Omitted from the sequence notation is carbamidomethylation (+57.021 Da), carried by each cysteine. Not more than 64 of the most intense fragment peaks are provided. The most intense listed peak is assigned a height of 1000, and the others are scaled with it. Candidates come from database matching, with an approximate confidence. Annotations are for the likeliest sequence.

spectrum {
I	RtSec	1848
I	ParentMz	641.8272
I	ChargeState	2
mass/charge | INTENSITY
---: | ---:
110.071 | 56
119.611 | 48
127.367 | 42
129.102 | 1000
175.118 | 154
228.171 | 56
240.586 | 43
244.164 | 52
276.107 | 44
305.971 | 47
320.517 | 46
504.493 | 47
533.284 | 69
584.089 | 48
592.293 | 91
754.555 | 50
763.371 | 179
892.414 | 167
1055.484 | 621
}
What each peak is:
- y1, 175.118
- b2, 228.171
- y7, 1055.484
Likeliest peptide: KVICQYCRR
Conf.: 90%
Elemental formula: C53H91N19O14S2 | Protein's organism: Homo sapiens | Order not fixed by the main ion series: K1-V2, I3-R8

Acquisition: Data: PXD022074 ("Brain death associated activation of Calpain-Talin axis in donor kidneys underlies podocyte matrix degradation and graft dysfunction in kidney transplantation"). Material from Homo sapiens was analysed. Experimental condition: run type: fraction series; material: kidney cortex biopsy, pooled; fraction: gel slice 14. Digested with trypsin. The mass spectrometer used for acquisition was Q Exactive HF.